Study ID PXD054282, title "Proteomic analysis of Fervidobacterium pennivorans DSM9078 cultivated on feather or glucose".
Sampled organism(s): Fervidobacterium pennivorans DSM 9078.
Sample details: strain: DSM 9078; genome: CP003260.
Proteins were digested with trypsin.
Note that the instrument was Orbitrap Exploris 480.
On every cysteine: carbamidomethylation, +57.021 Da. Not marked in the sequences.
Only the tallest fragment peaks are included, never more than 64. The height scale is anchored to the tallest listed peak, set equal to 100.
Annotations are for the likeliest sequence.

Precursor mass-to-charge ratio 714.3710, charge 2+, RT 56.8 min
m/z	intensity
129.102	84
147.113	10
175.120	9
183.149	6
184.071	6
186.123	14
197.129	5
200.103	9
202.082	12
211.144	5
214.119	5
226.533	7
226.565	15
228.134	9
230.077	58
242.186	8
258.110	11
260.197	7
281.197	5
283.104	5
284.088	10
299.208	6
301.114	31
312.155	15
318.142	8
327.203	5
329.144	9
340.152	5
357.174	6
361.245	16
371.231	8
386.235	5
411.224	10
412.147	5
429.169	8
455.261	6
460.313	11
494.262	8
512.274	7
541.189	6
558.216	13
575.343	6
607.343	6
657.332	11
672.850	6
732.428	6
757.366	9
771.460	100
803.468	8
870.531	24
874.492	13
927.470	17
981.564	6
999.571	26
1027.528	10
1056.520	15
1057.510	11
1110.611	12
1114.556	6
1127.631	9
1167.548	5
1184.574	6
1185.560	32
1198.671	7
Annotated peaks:
147.113 y1 +K
260.197 y2 +L
361.245 y3 +T
460.313 y4 +V
575.343 y5 +D
771.460 y7 +PV
386.235 y7^2
870.531 y8 +V
999.571 y9 +E
1127.631 y10 +Q
1198.671 y11 +A
230.077 b2 +ND
301.114 b3 +A
429.169 b4 +Q
558.216 b5 +E
129.102 y1-H2O
242.186 y2-H2O
981.564 y9-H2O
1110.611 y10-NH3
283.104 b3-H2O
284.088 b3-NH3
412.147 b4-NH3
541.189 b5-NH3
202.082 a2
197.129 int(VP)
200.103 int(AQ)
258.110 int(QE)
312.155 int(PVD)
329.144 int(AQE)
357.174 int(QEV)
411.224 int(VPVD)
512.274 int(PVDVT)
Proposed peptide: NDAQEVPVDVTLK
Reliability: high
Mods: none | Formula: C61H102N16O23 | Calculated monoisotopic mass: 1426.7304 Da | Error: -2.0 ppm | Intensity explained: 66% | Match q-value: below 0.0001 | Species: Fervidobacterium pennivorans | Cleavage: one end was not made by the enzyme | Residues whose order the peaks leave open: N1-D2, P7-V8